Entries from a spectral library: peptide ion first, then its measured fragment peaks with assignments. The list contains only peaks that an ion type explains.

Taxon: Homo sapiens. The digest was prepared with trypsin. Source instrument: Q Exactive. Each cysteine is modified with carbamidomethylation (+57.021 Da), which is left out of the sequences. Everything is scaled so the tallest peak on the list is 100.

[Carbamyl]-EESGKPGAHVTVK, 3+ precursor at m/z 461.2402
919.397[2] (b9-NH3)
808.470[100] (y8)
790.458[6] (y8-H2O)
711.417[10] (y7)
654.394[1] (y6)
609.305[2] (b12-H2O++)
605.340[2] (y12++)
596.331[6] (y12-H2O++)
583.360[3] (y5)
563.296[7] (int(PGAHVT))
540.815[7] (y11++)
497.295[1] (y10++)
468.787[1] (y9++)
446.300[5] (y4)
409.222[2] (int(AHVT))
404.738[14] (y8++)
363.178[4] (int(PGAH))
360.879[1] (y11+++)
347.230[3] (y3)
292.181[2] (y5++)
273.157[1] (int(SGK))
246.183[1] (y2)
237.135[2] (int(HV))
215.139[1] (y4-NH3++)
186.124[5] (int(GK))
173.056[5] (b1)
147.113[3] (y1)
130.086[2] (y1-NH3)
129.103[11] (y1-H2O)
Assignment confidence: probable

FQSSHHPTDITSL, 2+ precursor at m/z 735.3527
1251.580[5] (b11)
1233.565[26] (b11-H2O)
1194.576[45] (y11)
1150.527[46] (b10)
1122.529[16] (a10)
1037.443[100] (b9)
922.415[6] (b8)
883.451[7] (y8)
865.439[4] (y8-H2O)
746.398[15] (y7)
724.316[65] (b6)
706.301[6] (b6-H2O)
696.320[32] (a6)
669.803[2] (b12++)
661.293[7] (b12-NH3++)
660.798[3] (b12-H2O++)
626.290[4] (b11++)
617.286[27] (b11-H2O++)
615.295[3] (int(PTDITS))
587.255[13] (b5)
575.766[20] (b10++)
569.247[5] (b5-H2O)
566.764[2] (b10-H2O++)
528.266[2] (int(PTDIT))
519.225[82] (b9++)
510.216[12] (b9-H2O++)
461.712[3] (b8++)
451.193[3] (int(HPTD))
449.189[13] (int(SSHH))
427.219[3] (int(PTDI))
320.179[3] (y3)
314.135[5] (int(PTD))
276.134[10] (b2)
259.108[4] (b2-NH3)
219.134[8] (y2)
201.123[3] (y2-H2O)
189.087[3] (int(TS))
120.081[7] (Imm-F)
Assignment confidence: confident